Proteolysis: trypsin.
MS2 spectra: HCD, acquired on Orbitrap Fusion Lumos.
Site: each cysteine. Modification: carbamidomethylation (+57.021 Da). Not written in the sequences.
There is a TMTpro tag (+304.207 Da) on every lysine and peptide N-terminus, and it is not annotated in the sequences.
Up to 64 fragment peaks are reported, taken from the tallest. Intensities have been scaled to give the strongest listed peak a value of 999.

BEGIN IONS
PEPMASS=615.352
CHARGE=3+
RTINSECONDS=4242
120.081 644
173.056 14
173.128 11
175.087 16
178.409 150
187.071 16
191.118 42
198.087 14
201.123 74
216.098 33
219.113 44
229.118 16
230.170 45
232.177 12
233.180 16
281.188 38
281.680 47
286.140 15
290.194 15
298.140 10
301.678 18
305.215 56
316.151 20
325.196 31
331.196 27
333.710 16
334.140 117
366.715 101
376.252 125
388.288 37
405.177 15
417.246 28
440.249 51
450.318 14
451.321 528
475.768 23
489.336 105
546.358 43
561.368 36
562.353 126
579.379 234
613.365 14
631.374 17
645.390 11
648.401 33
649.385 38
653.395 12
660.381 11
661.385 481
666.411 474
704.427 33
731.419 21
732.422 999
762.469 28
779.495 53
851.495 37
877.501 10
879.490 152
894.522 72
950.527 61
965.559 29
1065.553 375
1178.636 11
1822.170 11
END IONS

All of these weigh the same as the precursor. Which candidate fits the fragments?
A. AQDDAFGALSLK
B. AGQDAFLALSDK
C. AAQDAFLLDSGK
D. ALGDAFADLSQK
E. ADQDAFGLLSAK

Candidate D, ALGDAFADLSQK. b and y ions with a match: 3 for A, 2 for B, 2 for C, 17 for D and 3 for E.

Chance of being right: 99%
Explained peaks: 120.08 [imm F]; 173.06 [internal GD]; 173.13 [internal LS-CO]; 187.07 [internal DA]; 191.12 [internal AF-CO]; 198.09 [internal SQ-H2O]; 201.12 [internal LS]; 216.10 [internal SQ]; 219.11 [internal AF]; 229.12 [internal DL]; 281.68 [y2-NH3++]; 286.14 [internal LGD]; 290.19 [y2++]; 298.14 [internal DLS-H2O]; 305.22 [intact tag]; 316.15 [internal DLS]; 325.20 [y3-NH3++]; 333.71 [y3++]; 334.14 [internal DAF]; 376.25 [b1]; 405.18 [internal DAFA]; 451.32 [y1]; 489.34 [b2]; 546.36 [b3]; 561.37 [y2-H2O]; 562.35 [y2-NH3]; 579.38 [y2]; 648.40 [y3-H2O]; 649.39 [y3-NH3]; 661.39 [b4]; 666.41 [y3]; 704.43 [a5]; 732.42 [b5]; 762.47 [y4-NH3]; 779.50 [y4]; 851.50 [a6]; 877.50 [y5-NH3]; 879.49 [b6]; 894.52 [y5]; 950.53 [b7]; 965.56 [y6]; 1065.55 [b8]; 1178.64 [b9]